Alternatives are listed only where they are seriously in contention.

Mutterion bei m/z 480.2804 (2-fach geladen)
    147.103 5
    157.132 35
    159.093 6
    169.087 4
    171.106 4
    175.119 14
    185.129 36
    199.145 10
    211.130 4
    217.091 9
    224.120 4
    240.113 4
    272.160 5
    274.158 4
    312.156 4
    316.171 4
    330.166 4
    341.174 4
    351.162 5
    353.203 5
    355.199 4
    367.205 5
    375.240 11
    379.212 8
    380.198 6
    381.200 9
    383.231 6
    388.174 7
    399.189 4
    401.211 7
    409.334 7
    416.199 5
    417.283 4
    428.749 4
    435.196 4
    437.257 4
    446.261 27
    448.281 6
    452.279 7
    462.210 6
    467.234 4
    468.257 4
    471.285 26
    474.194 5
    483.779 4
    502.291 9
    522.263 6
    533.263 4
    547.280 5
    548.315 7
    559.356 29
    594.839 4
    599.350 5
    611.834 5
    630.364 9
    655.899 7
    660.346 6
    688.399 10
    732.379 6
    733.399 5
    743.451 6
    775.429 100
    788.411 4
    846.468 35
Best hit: LASELATVR [confident, 99%]
Modifications: none
Molecular formula: C41H74N12O14
Precursor mass error: +1.6 ppm
Explained intensity: 48%
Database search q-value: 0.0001
Source protein: Surface antigen repeat-containing protein (TGME49_213392, S8GRL1)
Species: Toxoplasma gondii
Neutral mass: 958.546 Da
Stretches of unproven order: L5-A6, T7-V8
Annotated peaks:
157.132,a2
175.119,y1
185.129,b2
272.160,b3
312.156,SEL-H2O internal
330.166,SEL internal
375.240,y3
379.212,y7-H2O^2
559.356,y5
688.399,y6
775.429,y7
846.468,y8

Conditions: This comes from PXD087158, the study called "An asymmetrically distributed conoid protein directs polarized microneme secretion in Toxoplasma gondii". The biological source of the sample is Toxoplasma gondii ME49. Biotinylated proteins enriched on streptavidin magnetic beads, separated by SDS-PAGE, in-gel reduced, alkylated and trypsin-digested; peptides analysed by LC-MS/MS on Orbitrap Astral and Orbitrap Eclipse. Conditions of this sample: extract: streptavidin enrichment of biotinylated proteins, in-gel tryptic digest. Digestion: trypsin.